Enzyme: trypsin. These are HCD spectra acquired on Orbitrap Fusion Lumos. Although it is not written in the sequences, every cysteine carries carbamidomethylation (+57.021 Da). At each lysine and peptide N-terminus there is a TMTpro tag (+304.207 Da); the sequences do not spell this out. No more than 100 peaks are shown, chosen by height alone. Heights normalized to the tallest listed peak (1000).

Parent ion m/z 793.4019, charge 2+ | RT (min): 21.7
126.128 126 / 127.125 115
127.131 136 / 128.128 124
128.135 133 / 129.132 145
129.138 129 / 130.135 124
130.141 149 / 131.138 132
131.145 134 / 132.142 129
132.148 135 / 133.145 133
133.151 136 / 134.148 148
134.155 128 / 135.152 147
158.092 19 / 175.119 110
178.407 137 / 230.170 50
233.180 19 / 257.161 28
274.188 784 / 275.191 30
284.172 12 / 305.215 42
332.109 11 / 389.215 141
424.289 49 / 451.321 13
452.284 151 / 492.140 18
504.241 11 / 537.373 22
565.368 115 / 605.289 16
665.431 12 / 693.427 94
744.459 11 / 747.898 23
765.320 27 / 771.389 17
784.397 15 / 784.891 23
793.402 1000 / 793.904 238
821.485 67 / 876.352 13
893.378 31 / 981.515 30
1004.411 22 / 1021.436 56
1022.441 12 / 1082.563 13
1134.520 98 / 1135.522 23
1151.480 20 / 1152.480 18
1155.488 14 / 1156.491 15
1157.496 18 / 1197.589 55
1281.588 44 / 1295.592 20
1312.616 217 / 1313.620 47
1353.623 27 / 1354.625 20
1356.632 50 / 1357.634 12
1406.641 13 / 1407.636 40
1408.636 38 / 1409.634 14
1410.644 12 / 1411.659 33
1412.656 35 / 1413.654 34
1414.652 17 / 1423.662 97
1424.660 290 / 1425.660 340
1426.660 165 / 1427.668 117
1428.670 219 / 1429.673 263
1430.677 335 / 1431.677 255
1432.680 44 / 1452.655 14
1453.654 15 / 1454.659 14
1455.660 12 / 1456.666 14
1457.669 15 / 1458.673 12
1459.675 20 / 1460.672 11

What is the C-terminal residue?
The residue is arginine (R).

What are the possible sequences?
FIQQCTDDVR [confident]

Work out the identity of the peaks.
reporter ion 126.128
reporter ion 127.125
reporter ion 127.131
reporter ion 128.128
reporter ion 128.135
reporter ion 129.132
reporter ion 129.138
reporter ion 130.135
reporter ion 130.141
reporter ion 131.138
reporter ion 131.145
reporter ion 132.142
reporter ion 132.148
reporter ion 133.145
reporter ion 133.151
reporter ion 134.148
reporter ion 134.155
reporter ion 135.152
y1-17 158.092
y1 175.119
y2-17 257.161
y2 274.188
y2+i 275.191
cleaved tag 305.215
int(TDD) 332.109
y3 389.215
a1 424.289
b1 452.284
int(CTDD) 492.140
y4 504.241
a2 537.373
b2 565.368
y5 605.289
a3 665.431
b3 693.427
y6 765.320
prec-18^2 784.397
prec-17^2 784.891
prec^2 793.402
prec^2+i 793.904
b4 821.485
y7-17 876.352
y7 893.378
b5 981.515
y8-17 1004.411
y8 1021.436
y8+i 1022.441
b6 1082.563
y9 1134.520
y9+i 1135.522
b7 1197.589
b8-17 1295.592
b8 1312.616
b8+i 1313.620